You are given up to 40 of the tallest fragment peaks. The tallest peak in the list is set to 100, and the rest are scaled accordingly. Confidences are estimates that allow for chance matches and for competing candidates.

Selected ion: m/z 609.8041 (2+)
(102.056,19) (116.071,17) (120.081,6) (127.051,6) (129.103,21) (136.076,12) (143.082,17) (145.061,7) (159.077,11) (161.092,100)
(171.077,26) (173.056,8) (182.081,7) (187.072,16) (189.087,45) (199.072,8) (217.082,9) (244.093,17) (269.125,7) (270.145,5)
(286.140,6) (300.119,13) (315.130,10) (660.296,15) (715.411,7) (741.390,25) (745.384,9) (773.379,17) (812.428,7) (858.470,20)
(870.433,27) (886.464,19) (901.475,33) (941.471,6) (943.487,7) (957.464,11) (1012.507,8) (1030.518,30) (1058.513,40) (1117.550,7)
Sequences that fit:
1. TSEGERLIGDAA 99%
Mods: none; Formula: C49H83N15O21; Theoretical neutral mass: 1217.5888 Da; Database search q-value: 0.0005; Measured neutral mass: 1217.594 Da; Cleavage: one end was not made by the enzyme; Stretches of unproven order: G4-E5
Fragment ions: 161.092 [y2], 715.411 [y7], 901.475 [y9], 1030.518 [y10], 1117.550 [y11], 189.087 [b2], 660.296 [b6], 773.379 [b7], 886.464 [b8], 943.487 [b9], 1058.513 [b10], 143.082 [y2-H2O], 315.130 [y4-H2O], 1012.507 [y10-H2O], 171.077 [b2-H2O], 300.119 [b3-H2O], 745.384 [a7], 858.470 [a8], 145.061 [int. GD-CO], 159.077 [int. EG-CO], 173.056 [int. GD], 187.072 [int. EG], 199.072 [int. SE-H2O], 217.082 [int. SE], 244.093 [int. GDA], 286.140 [int. IGD], 102.056 [imm. E]

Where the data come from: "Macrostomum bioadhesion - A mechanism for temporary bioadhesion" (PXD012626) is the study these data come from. Organism(s): Macrostomum lignano. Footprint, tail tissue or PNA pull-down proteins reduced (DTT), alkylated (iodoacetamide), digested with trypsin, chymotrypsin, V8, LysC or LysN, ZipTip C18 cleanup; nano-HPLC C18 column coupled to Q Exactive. Conditions of this sample: strain: DV1; material: tail tissue; extract: deglycosylated. The peptides come from proteins digested with Lys-N. Spectra were acquired by HCD fragmentation; the instrument was Q Exactive.